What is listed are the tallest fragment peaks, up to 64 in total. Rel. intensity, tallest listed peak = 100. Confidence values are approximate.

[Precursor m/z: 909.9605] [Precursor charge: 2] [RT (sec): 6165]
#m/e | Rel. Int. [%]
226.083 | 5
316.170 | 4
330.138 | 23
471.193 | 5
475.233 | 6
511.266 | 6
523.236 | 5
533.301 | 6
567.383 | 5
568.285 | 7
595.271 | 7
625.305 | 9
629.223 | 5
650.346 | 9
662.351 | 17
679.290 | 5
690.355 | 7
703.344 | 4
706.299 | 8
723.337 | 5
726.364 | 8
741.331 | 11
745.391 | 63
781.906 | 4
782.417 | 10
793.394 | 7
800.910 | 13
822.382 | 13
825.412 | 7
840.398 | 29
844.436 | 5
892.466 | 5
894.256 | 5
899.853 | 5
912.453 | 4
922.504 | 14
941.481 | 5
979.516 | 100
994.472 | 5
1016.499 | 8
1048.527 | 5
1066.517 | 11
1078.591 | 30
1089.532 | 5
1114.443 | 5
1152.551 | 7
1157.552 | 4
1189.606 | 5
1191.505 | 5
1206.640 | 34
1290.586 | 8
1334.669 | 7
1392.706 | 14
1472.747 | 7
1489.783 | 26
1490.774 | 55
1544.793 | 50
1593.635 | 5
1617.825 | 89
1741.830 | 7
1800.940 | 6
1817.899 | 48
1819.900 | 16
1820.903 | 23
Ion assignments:
- 330.138: b3+
- 511.266: internal PWQV
- 533.301: y5+
- 568.285: internal PWQVG
- 595.271: b5-H2O+
- 662.351: y6+
- 741.331: b6+
- 745.391: y13++
- 800.910: y14-NH3++
- 822.382: b7-H2O+
- 840.398: b7+
- 844.436: y15-NH3++
- 922.504: y8+
- 979.516: y9+
- 1078.591: y10+
- 1157.552: b10+
- 1189.606: y11-NH3+
- 1206.640: y11+
- 1392.706: y12+
- 1472.747: y13-NH3+
- 1489.783: y13+
- 1617.825: y14+
Possible sequences: {"NSQPWQVGLFEGTSLR": "high, 99%"}
PTMs: none
Elemental formula: C81H123N23O25
Theoretical neutral mass: 1817.9060 Da
Share of listed intensity explained: 56%
Bond coverage: 9 of 15
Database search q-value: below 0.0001
Protein: Kallikrein-12 (KLK12, Q9UKR0)
Observed mass: 1817.906 Da
Stretches of unproven order: N1-S2, L9-F10, G12-R16

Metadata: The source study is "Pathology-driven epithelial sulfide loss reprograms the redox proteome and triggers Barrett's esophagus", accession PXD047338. Sample: Homo sapiens. Biopsies lysed in HEN buffer with NBF-Cl; persulfidated proteins enriched (dimedone-based switch) or total proteome after methanol/chloroform precipitation; trypsin digestion, HLB desalting; nanoLC C18 gradient, timsTOF Pro 2 PASEF DDA; PEAKS Online. Sample details: material: esophageal biopsy. enzyme=trypsin. The mass spectrometer was timsTOF Pro 2.